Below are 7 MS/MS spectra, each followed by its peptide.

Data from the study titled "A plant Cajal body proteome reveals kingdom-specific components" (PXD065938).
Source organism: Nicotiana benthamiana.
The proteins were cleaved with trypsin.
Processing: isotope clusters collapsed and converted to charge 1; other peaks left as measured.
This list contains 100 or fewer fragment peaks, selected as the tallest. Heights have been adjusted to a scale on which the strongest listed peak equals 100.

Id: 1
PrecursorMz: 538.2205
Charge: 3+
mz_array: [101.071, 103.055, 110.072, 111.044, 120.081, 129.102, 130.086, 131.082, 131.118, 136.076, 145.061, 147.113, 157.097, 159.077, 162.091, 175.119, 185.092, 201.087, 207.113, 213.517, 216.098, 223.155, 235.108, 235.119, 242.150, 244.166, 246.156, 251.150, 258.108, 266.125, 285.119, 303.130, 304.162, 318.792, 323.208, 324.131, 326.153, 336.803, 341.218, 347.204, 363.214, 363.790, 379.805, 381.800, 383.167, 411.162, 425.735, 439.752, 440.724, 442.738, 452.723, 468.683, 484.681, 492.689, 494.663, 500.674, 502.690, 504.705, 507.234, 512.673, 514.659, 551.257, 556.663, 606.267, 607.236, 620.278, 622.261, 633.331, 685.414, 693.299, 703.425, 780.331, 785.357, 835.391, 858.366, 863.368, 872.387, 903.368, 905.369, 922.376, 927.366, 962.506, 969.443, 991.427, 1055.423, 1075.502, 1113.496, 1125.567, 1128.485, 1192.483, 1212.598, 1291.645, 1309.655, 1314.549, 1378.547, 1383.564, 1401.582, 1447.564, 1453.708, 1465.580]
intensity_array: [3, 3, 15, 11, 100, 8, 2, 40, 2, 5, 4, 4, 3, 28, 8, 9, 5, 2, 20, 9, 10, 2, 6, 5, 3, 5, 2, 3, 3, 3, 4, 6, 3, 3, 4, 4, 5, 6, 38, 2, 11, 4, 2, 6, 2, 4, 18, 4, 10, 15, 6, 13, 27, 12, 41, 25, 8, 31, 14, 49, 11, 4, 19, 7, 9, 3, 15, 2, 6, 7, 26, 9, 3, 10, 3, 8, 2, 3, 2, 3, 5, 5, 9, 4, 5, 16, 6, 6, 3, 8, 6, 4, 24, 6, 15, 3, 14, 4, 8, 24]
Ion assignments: 175.119 is y1 +R | 246.156 is y2 +A | 347.204 is y3 +T | 507.234 is y4 +C[+57.0215] | 622.261 is y5 +D | 693.299 is y6 +A | 780.331 is y7 +S | 927.366 is y8 +M[+15.9949] | 1055.423 is y9 +Q | 1192.483 is y10 +H | 1378.547 is y12 +GE | 1465.580 is y13 +S | 235.108 is b2 +FS | 863.368 is y8-CH4SO | 991.427 is y9-CH4SO | 1128.485 is y10-CH4SO | 1314.549 is y12-CH4SO | 1401.582 is y13-CH4SO | 1447.564 is y13-H2O | 207.113 is a2 | 324.131 is GEH internal | 411.162 is SGEH internal | 101.071 is imm. Q | 110.072 is imm. H | 120.081 is imm. F
Peptide call: FSGEHQM[+15.9949]SADC[+57.0215]TAR
Estimated probability: 0.99

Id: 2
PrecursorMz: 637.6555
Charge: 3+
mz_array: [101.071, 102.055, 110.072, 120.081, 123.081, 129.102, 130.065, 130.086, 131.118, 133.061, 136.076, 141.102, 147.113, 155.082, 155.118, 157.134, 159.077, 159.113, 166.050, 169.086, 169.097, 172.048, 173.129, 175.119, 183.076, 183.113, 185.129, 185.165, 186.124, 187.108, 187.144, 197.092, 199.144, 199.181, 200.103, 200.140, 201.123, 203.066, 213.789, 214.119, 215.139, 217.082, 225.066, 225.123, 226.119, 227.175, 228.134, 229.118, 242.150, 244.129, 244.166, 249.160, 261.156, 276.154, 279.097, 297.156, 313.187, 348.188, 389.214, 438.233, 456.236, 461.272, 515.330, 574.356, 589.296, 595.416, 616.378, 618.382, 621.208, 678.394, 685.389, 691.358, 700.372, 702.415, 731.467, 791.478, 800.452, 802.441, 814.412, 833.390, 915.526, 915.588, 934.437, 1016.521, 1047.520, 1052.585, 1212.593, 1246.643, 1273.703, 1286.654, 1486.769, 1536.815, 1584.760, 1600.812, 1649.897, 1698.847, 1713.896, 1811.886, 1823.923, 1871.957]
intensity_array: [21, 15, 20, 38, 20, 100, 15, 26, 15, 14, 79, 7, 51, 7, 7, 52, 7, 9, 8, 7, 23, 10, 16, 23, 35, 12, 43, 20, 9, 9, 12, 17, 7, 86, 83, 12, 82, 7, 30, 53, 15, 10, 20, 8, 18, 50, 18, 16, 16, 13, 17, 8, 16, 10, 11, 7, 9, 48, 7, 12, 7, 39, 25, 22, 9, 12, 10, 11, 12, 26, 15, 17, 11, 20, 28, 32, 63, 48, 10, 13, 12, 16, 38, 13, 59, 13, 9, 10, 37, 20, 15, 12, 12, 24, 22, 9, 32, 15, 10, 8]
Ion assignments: 147.113 is y1 +K | 261.156 is y2 +N | 348.188 is y3 +S | 461.272 is y4 +L | 574.356 is y5 +L | 702.415 is y6 +Q | 1212.593 is y10 | 1584.760 is y13 +DKE | 1811.886 is y15 +NL | 214.119 is b2 +VN | 129.102 is y1-H2O | 130.086 is y1-NH3 | 244.129 is y2-NH3 | 685.389 is y6-NH3 | 1047.520 is y9-H2O | 197.092 is b2-NH3 | 186.124 is a2 | 101.071 is imm. Q | 102.055 is imm. E | 120.081 is imm. F
Peptide call: VNLDKEFESM[+15.9949]QLLSNK
Estimated probability: 0.99

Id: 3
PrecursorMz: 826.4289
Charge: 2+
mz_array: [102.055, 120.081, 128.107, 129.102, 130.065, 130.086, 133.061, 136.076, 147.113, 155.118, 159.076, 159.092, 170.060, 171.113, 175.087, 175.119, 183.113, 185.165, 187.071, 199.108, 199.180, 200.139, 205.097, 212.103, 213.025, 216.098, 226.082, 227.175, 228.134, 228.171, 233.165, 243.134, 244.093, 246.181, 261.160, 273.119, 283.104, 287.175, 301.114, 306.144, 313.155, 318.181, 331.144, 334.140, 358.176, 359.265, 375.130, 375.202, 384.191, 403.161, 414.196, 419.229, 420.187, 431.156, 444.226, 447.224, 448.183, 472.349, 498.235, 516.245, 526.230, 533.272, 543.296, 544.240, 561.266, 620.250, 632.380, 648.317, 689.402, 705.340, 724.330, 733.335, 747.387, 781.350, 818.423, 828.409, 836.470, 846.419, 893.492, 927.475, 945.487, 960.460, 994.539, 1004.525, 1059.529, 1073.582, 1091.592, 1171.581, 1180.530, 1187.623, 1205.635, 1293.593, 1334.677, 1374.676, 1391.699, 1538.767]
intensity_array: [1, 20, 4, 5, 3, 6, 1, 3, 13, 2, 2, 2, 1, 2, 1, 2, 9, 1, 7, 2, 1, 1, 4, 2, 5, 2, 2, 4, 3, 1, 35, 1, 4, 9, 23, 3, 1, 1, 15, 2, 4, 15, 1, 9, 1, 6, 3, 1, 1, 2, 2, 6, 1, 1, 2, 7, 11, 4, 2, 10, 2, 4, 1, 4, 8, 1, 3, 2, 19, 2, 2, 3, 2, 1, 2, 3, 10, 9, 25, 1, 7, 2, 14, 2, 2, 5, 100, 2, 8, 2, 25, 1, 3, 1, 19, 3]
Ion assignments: 147.113 is y1 +K | 246.181 is y2 +V | 359.265 is y3 +L | 472.349 is y4 +L | 632.380 is y5 +C[+57.0215] | 689.402 is y6 +G | 836.470 is y7 +F | 893.492 is y8 +G | 994.539 is y9 +T | 1091.592 is y10 +P | 1205.635 is y11 +N | 1334.677 is y12 +E | 1391.699 is y13 +G | 1538.767 is y14 +F | 261.160 is b2 +IF | 318.181 is b3 +G | 447.224 is b4 +E | 561.266 is b5 +N | 1293.593 is b12 | 129.102 is y1-H2O | 130.086 is y1-NH3 | 228.171 is y2-H2O | 1073.582 is y10-H2O | 1187.623 is y11-H2O | 1374.676 is y13-NH3 | 544.240 is b5-NH3 | 233.165 is a2 | 419.229 is a4 | 533.272 is a5 | 159.076 is TG internal | 171.113 is PT-CO internal | 187.071 is GE internal | 199.108 is PT internal | 199.180 is LL-CO internal | 205.097 is FG internal | 212.103 is NP internal | 216.098 is EN-CO internal | 226.082 is EN-H2O internal | 227.175 is LL internal | 244.093 is EN internal | 283.104 is GEN-H2O internal | 301.114 is GEN internal | 306.144 is TGF internal | 331.144 is GC[+57.0215]L internal | 334.140 is FGE internal | 444.226 is GC[+57.0215]LL internal | 448.183 is FGEN internal | 620.250 is PTGFGC[+57.0215] internal | 102.055 is imm. E | 120.081 is imm. F
Peptide call: IFGENPTGFGC[+57.0215]LLVK
Estimated probability: 0.99

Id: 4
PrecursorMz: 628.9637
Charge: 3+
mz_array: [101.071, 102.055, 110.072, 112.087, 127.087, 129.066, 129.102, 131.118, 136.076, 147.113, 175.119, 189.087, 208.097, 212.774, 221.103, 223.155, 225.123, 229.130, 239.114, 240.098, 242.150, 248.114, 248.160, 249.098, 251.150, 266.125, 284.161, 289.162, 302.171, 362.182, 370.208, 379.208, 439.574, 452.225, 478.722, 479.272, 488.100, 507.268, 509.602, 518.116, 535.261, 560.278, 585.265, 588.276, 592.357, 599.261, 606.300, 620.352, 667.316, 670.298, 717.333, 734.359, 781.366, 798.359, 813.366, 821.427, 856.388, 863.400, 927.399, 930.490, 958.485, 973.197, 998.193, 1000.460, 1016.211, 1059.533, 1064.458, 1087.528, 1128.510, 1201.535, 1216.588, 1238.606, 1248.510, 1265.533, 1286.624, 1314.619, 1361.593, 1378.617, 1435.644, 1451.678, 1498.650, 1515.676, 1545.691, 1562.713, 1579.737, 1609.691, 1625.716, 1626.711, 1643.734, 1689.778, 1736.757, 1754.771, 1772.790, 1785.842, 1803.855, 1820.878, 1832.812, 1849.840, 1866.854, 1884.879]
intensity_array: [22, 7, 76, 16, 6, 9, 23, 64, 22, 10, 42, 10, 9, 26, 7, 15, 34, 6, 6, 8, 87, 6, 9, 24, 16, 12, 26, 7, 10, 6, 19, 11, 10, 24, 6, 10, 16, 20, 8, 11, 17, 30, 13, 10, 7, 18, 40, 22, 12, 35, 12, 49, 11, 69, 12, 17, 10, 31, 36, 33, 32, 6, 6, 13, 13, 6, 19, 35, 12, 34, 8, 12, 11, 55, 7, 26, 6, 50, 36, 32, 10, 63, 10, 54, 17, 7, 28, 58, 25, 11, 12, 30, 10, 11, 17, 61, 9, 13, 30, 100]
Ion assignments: 175.119 is y1 +R | 289.162 is y2 +N | 452.225 is y3 +Y | 599.261 is y4 +M[+15.9949] | 670.298 is y5 +A | 798.359 is y6 +Q | 927.399 is y7 +E | 1064.458 is y8 +H | 1265.533 is y10 +SN | 1378.617 is y11 +I | 1515.676 is y12 +H | 1643.734 is y13 +Q | 242.150 is b2 +LQ | 370.208 is b3 +Q | 507.268 is b4 +H | 620.352 is b5 +I | 821.427 is b7 +SN | 958.485 is b8 +H | 1087.528 is b9 +E | 1286.624 is b11 +QA | 717.333 is b12 2+ +M[+15.9949] | 606.300 is y5-CH4SO | 734.359 is y6-CH4SO | 863.400 is y7-CH4SO | 1000.460 is y8-CH4SO | 1201.535 is y10-CH4SO | 1248.510 is y10-NH3 | 1314.619 is y11-CH4SO | 1361.593 is y11-NH3 | 1451.678 is y12-CH4SO | 1498.650 is y12-NH3 | 1579.737 is y13-CH4SO | 1625.716 is y13-H2O | 1626.711 is y13-NH3 | 813.366 is y13-H2O 2+ | 1754.771 is y14-NH3 | 225.123 is b2-NH3 | 535.261 is b9-H2O 2+ | 479.272 is a4 | 592.357 is a5 | 930.490 is a8 | 1059.533 is a9 | 1884.879 is p | 223.155 is HI-CO internal | 251.150 is HI internal | 266.125 is QH internal | 379.208 is QHI internal | 101.071 is imm. Q | 102.055 is imm. E | 110.072 is imm. H | 112.087 is imm. R-NH3 | 136.076 is imm. Y
Peptide call: LQQHISNHEQAM[+15.9949]YNR
Estimated probability: 0.99

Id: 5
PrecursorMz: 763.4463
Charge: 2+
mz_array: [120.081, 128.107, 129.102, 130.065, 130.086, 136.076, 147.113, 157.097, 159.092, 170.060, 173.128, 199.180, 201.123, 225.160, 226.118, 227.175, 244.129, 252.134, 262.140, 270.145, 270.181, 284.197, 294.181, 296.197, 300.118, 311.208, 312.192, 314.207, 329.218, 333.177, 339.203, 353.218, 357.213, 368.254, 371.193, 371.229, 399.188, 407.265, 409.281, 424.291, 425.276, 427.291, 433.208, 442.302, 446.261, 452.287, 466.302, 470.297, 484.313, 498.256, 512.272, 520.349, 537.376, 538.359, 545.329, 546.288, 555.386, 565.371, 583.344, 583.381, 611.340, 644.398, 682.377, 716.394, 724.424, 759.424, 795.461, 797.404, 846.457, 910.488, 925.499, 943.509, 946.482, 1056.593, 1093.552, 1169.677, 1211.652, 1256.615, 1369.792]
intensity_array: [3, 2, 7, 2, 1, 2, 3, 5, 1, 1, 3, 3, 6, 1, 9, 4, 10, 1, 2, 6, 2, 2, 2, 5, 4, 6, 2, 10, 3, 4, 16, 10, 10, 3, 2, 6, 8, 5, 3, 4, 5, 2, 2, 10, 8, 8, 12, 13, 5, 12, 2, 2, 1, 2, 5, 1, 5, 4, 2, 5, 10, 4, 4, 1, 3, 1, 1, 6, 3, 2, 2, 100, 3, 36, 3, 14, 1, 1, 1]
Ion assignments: 147.113 is y1 +K | 262.140 is y2 +D | 333.177 is y3 +A | 446.261 is y4 +I | 545.329 is y5 +V | 644.398 is y6 +V | 759.424 is y7 +D | 846.457 is y8 +S | 943.509 is y9 +P | 1056.593 is y10 +L | 1169.677 is y11 +L | 1369.792 is y13 +SL | 157.097 is b2 +GV | 244.129 is b3 +S | 357.213 is b4 +L | 470.297 is b5 +L | 583.381 is b6 +L | 130.086 is y1-NH3 | 925.499 is y9-H2O | 226.118 is b3-H2O | 339.203 is b4-H2O | 452.287 is b5-H2O | 565.371 is b6-H2O | 129.102 is a2 | 329.218 is a4 | 442.302 is a5 | 555.386 is a6 | 173.128 is SL-CO internal | 199.180 is LL-CO internal | 201.123 is SL internal | 227.175 is LL internal | 284.197 is VIA internal | 296.197 is SLL-H2O internal | 300.118 is PSD internal | 314.207 is SLL internal | 399.188 is PSDV internal | 427.291 is SLLL internal | 498.256 is PSDVV internal | 611.340 is PSDVVI internal
Peptide call: GVSLLLPSDVVIADK
Estimated probability: 0.99

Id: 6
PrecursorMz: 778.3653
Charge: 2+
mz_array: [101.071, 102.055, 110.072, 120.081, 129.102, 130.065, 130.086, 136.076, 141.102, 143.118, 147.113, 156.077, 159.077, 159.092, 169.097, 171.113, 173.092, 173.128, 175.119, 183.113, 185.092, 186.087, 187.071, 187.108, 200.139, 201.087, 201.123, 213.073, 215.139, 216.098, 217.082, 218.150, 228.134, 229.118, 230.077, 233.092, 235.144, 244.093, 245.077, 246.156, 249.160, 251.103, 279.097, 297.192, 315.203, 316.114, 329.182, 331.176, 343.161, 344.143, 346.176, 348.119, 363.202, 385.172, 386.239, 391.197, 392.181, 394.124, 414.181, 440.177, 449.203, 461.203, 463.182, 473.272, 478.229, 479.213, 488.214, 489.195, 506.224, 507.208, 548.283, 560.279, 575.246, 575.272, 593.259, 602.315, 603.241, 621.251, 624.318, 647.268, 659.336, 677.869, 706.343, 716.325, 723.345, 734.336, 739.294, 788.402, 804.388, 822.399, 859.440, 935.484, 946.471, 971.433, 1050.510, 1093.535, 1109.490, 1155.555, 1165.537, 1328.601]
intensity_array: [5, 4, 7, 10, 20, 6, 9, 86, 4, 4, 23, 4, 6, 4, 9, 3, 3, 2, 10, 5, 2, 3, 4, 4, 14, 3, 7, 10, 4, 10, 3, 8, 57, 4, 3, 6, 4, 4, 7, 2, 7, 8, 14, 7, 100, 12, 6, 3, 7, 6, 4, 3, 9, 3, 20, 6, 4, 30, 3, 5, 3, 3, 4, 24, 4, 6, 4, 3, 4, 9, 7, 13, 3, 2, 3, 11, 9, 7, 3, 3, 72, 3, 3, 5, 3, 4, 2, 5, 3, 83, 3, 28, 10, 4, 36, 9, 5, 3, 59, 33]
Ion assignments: 147.113 is y1 +K | 218.150 is y2 +A | 315.203 is y3 +P | 386.239 is y4 +A | 473.272 is y5 +S | 602.315 is y6 +E | 659.336 is y7 +G | 822.399 is y8 +Y | 935.484 is y9 +L | 1050.510 is y10 +D | 1165.537 is y11 +D | 1328.601 is y12 +Y | 228.134 is b3 +GGI | 391.197 is b4 +Y | 506.224 is b5 +D | 621.251 is b6 +D | 734.336 is b7 +L | 129.102 is y1-H2O | 130.086 is y1-NH3 | 201.123 is y2-NH3 | 297.192 is y3-H2O | 804.388 is y8-H2O | 488.214 is b5-H2O | 603.241 is b6-H2O | 716.325 is b7-H2O | 200.139 is a3 | 363.202 is a4 | 478.229 is a5 | 593.259 is a6 | 706.343 is a7 | 141.102 is AP-CO internal | 143.118 is GI-CO internal | 159.077 is SA internal | 169.097 is AP internal | 171.113 is GI internal | 187.071 is GE internal | 217.082 is ES internal | 229.118 is DL internal | 251.103 is YD-CO internal | 279.097 is YD internal | 344.143 is DDL internal | 385.172 is ESAP internal | 392.181 is IYD internal | 394.124 is YDD internal | 449.203 is GIYD internal | 507.208 is IYDD internal | 102.055 is imm. E | 136.076 is imm. Y
Peptide call: GGIYDDLYGESAPAK
Estimated probability: 0.99

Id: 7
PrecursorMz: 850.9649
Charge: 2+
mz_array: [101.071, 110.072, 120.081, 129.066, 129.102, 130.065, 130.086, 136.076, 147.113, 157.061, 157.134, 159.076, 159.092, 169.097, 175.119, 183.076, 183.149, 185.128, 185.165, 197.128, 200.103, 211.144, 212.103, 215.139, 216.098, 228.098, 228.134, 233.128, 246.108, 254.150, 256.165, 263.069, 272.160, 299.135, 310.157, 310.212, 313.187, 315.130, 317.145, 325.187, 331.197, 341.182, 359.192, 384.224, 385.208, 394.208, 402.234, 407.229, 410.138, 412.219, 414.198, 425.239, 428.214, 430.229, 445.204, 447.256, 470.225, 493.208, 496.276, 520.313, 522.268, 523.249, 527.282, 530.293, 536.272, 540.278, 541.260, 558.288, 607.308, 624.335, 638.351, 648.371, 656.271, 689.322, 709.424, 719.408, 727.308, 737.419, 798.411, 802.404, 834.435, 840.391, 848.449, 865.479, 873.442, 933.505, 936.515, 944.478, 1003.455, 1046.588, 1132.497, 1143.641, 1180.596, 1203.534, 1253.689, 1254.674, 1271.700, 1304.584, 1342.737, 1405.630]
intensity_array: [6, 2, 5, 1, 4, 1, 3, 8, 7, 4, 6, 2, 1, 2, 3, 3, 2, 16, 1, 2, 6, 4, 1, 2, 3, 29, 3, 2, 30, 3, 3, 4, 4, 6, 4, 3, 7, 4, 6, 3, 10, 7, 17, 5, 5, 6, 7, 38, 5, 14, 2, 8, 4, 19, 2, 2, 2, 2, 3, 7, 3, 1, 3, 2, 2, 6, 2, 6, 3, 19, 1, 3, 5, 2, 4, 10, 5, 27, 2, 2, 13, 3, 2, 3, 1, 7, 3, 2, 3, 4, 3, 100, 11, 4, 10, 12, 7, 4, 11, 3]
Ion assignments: 147.113 is y1 +K | 407.229 is y3 +PY | 520.313 is y4 +I | 648.371 is y5 +Q | 719.408 is y6 +A | 834.435 is y7 +D | 933.505 is y8 +V | 1046.588 is y9 +L | 1143.641 is y10 +P | 1271.700 is y11 +Q | 1342.737 is y12 +A | 246.108 is b3 +SSA | 359.192 is b4 +L | 430.229 is b5 +A | 558.288 is b6 +Q | 129.102 is y1-H2O | 130.086 is y1-NH3 | 1253.689 is y11-H2O | 1254.674 is y11-NH3 | 157.061 is b2-H2O | 228.098 is b3-H2O | 341.182 is b4-H2O | 412.219 is b5-H2O | 540.278 is b6-H2O | 541.260 is b6-NH3 | 331.197 is a4 | 402.234 is a5 | 530.293 is a6 | 157.134 is AL-CO internal | 159.076 is SA internal | 183.149 is PL-CO internal | 185.128 is AL internal | 200.103 is AQ internal | 211.144 is PL internal | 254.150 is SAL-H2O internal | 256.165 is ALA internal | 272.160 is SAL internal | 310.212 is PLV internal | 313.187 is LAQ internal | 315.130 is DAQ internal | 384.224 is ALAQ internal | 414.198 is VDAQ internal | 425.239 is PLVD internal | 428.214 is DAQI internal | 496.276 is PLVDA internal | 624.335 is PLVDAQ internal | 101.071 is imm. Q | 136.076 is imm. Y
Peptide call: SSALAQPLVDAQIPYK
Estimated probability: 0.99